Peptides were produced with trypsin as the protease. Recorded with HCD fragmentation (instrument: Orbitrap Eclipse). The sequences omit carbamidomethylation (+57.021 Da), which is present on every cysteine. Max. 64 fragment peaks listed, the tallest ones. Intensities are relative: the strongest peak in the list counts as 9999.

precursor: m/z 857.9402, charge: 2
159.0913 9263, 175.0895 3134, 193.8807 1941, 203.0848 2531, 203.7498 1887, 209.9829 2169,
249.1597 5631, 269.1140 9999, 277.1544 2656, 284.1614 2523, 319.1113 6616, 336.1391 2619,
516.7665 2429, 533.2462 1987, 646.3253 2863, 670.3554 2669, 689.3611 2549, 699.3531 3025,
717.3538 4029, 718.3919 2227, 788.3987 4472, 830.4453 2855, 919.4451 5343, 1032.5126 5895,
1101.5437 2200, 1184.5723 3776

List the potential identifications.
AMTTGAIAAMLSTILYS (prob. 99%)

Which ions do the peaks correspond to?
* 175.0895 = a2
* 203.0848 = b2
* 249.1597 = LY-CO internal
* 269.1140 = y2
* 277.1544 = LY internal
* 533.2462 = b6
* 646.3253 = b7
* 699.3531 = b8-H2O
* 717.3538 = b8
* 788.3987 = b9
* 919.4451 = b10
* 1032.5126 = b11
* 1101.5437 = b12-H2O

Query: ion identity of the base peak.
The peak at m/z 269.1140 is the ion y2, which here means the last 2 residues (YS), charge 1+.

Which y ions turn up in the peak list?
y2.